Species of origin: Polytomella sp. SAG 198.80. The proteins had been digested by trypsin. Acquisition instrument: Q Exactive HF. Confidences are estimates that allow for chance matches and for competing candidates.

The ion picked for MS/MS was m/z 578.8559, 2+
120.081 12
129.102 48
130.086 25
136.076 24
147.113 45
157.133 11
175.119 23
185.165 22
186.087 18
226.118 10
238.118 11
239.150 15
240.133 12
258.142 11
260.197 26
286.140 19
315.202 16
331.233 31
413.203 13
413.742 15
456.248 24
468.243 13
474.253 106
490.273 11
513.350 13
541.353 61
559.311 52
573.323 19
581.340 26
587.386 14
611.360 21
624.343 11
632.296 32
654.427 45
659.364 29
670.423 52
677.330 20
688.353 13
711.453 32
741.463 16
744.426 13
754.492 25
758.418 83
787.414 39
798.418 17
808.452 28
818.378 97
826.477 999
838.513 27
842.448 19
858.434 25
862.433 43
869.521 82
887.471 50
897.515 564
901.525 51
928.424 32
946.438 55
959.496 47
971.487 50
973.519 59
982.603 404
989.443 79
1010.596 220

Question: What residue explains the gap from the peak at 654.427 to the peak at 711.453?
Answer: gap=57.026; residue=glycine (G); residue mass=57.021

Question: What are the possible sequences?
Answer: VRVSVLGDALK
How sure: confident
Not ruled out: none found

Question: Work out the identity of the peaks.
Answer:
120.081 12 none
129.102 48 y1-H2O
130.086 25 y1-NH3
136.076 24 none
147.113 45 y1
157.133 11 none
175.119 23 none
185.165 22 none
186.087 18 none
226.118 10 none
238.118 11 none
239.150 15 b2-NH3
240.133 12 none
258.142 11 none
260.197 26 y2
286.140 19 internal LGD
315.202 16 none
331.233 31 y3
413.203 13 none
413.742 15 b8^2+
456.248 24 none
468.243 13 none
474.253 106 none
490.273 11 none
513.350 13 none
541.353 61 none
559.311 52 none
573.323 19 none
581.340 26 none
587.386 14 none
611.360 21 none
624.343 11 none
632.296 32 none
654.427 45 b6
659.364 29 none
670.423 52 none
677.330 20 none
688.353 13 none
711.453 32 b7
741.463 16 none
744.426 13 none
754.492 25 none
758.418 83 none
787.414 39 none
798.418 17 none
808.452 28 none
818.378 97 none
826.477 999 b8
838.513 27 none
842.448 19 none
858.434 25 none
862.433 43 none
869.521 82 a9
887.471 50 none
897.515 564 b9
901.525 51 y9
928.424 32 none
946.438 55 none
959.496 47 none
971.487 50 none
973.519 59 none
982.603 404 a10
989.443 79 none
1010.596 220 b10

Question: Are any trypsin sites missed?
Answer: Missed sites: 1, after R2.

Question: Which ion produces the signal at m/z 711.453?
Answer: m/z 711.453 is assigned as b7, that is, the first 7 residues (VRVSVLG), charge 1+.